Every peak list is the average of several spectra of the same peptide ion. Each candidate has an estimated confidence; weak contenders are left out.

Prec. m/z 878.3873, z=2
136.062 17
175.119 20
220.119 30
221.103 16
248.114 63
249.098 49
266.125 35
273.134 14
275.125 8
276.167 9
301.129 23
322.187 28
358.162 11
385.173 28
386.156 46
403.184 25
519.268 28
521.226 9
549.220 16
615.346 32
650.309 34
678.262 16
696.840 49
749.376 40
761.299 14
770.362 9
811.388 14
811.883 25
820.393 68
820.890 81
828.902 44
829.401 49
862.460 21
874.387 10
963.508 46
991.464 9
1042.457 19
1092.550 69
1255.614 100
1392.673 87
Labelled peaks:
ion	m/z
y(1)	175.119
b(2)-H2O	248.114
b(2)-NH3	249.098
b(2)	266.125
internal-HY-CO	273.134
internal-HH	275.125
internal-HY	301.129
y(2)	322.187
b(3)-H2O	385.173
b(3)-NH3	386.156
b(3)	403.184
y(5)-H3PO4	519.268
b(4)-NH3	549.220
y(6)-H3PO4	650.309
b(5)-NH3	678.262
y(12)-H3PO4 2+	696.840
y(7)-H3PO4	749.376
precursor-H3PO4 2+	829.401
y(8)-H3PO4	862.460
y(9)-H3PO4	963.508
b(8)-NH3	991.464
y(10)-H3PO4	1092.550
y(11)-H3PO4	1255.614
y(12)-H3PO4	1392.673
Best hit: QHHYETIVMGAS[Phospho]FR
Assignment confidence: high
Modified residues: phosphorylation on S12; Protein: Transaldolase A (talA, P0A867); Species: Escherichia coli; Stretches of unproven order: Q1-H2, Y4-S12

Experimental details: The sample was taken from Escherichia coli. Note that fragmentation was by HCD.